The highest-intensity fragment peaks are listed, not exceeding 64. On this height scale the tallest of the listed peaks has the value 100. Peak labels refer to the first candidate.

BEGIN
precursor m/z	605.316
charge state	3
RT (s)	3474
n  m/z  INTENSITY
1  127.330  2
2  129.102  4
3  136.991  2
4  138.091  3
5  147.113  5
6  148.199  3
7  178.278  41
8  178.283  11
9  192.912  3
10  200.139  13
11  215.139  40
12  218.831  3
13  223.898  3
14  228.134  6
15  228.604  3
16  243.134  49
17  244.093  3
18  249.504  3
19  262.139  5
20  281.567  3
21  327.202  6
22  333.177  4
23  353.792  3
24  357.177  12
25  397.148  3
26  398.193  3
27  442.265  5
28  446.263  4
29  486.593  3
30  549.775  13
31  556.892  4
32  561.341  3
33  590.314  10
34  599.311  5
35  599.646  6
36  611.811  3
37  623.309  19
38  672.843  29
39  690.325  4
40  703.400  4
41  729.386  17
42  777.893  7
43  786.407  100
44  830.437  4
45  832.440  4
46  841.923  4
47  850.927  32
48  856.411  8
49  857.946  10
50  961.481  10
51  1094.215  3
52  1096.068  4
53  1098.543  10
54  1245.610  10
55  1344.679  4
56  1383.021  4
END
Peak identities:
- y1 +K, 147.113
- y2 +D, 262.139
- y3 +A, 333.177
- y4 +L, 446.263
- y6 +GS, 590.314
- y7 +L, 703.400
- y8 +E, 832.440
- y9 +E, 961.481
- y10 +H, 1098.543
- y10++, 549.775
- y11 +F, 1245.610
- y11++, 623.309
- y12 +V, 1344.679
- y12++, 672.843
- y13++ +I, 729.386
- y13+++, 486.593
- y14++ +N, 786.407
- y15++ +E, 850.927
- b2 +LE, 243.134
- b3 +N, 357.177
- y1-H2O, 129.102
- y14-NH3++, 777.893
- y15-H2O++, 841.923
- a2, 215.139
- precursor-H2O+++, 599.311
- precursor-NH3+++, 599.646
- NI-CO internal, 200.139
- NI internal, 228.134
- EN internal, 244.093
- NIV internal, 327.202
Candidates: {"LENIVFHEELGSLADK": "99%"}
Modified residues: none
Calculated monoisotopic mass: 1812.9258 Da
Bond coverage: 14 of 15
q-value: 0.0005
Residues the ladder does not order: G11-S12

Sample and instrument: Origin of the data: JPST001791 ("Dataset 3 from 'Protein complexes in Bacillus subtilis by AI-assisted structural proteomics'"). Source organism: Bacillus subtilis subsp. subtilis str. 168. Recorded for this sample: strain: 168; material: cells, soluble proteome; treatment: in-cell crosslinking with DSSO; extract: crosslinked peptides enriched by cation exchange and size exclusion chromatography. The protease used was trypsin. Mass spectrometer: Orbitrap Fusion Lumos.